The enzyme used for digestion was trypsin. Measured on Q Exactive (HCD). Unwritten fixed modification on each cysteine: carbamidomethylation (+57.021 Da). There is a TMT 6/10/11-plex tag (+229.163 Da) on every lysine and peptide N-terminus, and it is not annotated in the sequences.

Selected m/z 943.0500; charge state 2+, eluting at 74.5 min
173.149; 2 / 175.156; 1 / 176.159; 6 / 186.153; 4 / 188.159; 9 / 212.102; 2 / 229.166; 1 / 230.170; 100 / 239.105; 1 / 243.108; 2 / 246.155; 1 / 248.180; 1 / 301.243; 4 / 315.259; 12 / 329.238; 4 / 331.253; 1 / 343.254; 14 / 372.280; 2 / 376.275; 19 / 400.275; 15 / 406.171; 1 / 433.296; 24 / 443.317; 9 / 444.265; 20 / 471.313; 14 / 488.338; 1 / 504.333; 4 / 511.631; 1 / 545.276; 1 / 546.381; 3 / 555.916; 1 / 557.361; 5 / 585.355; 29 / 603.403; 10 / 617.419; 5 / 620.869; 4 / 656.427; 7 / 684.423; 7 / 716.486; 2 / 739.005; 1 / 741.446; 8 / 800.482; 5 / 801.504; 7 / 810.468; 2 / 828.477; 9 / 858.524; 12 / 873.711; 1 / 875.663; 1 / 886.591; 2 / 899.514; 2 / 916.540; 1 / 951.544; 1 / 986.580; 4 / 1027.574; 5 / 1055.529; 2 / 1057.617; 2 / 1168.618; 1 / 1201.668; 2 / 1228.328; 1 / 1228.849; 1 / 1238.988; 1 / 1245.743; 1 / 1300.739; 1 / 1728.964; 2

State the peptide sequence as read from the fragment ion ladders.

The precursor m/z of 943.0500 at charge 2+ translates to a neutral mass of 1884.085 Da.

y series read C-terminus first; origin at water plus a proton (19.018):
y1 376.275: +357.257 = K(+229.16)
y2 433.296: +57.021 = G
y3 546.381: +113.085 = L/I
y4 603.403: +57.022 = G
y6 801.504: +198.101 = perhaps P + T (order unknown)
y7 858.524: +57.020 = G
y8 986.580: +128.056 = Q
y9 1057.617: +71.037 = A
y11 1201.668: +144.051 = perhaps G + S (order unknown)
y12 1300.739: +99.071 = V
From the final y ion to the full peptide (MH+): 584.35 = a stretch that the mass alone does not identify

b ladder from the N-terminus, baseline proton = 1.007:
b1 343.254: +342.247 = L/I with the terminal +229.16
b2 400.275: +57.021 = G
b3 471.313: +71.038 = A
b4 585.355: +114.042 = N
b5 684.423: +99.068 = V
b6 741.446: +57.023 = G
b7 828.477: +87.031 = S
b8 899.514: +71.037 = A
b9 1027.574: +128.060 = Q

Result: LGANVGSAQG[gap 198.101]GLGK, incomplete where a mass is shown. L stands for leucine or isoleucine, which have the same mass.

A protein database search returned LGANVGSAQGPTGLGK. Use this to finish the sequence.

Gap 198.101 -> PT (198.100)
The whole peptide comes to 1884.083 Da, against 1884.085 measured.

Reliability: almost certain
Annotation:
ion	m/z
y1	376.275
y2	433.296
y3	546.381
y4	603.403
y6	801.504
y7	858.524
y8	986.580
y9	1057.617
y11	1201.668
y12	1300.739
b1	343.254
b2	400.275
b3	471.313
b4	585.355
b5	684.423
b6	741.446
b7	828.477
b8	899.514
b9	1027.574
b7-H2O	810.468
a1	315.259
a2	372.280
a3	443.317
a4	557.361
a5	656.427
a7	800.482
int. GAN	243.108
cleaved tag	230.170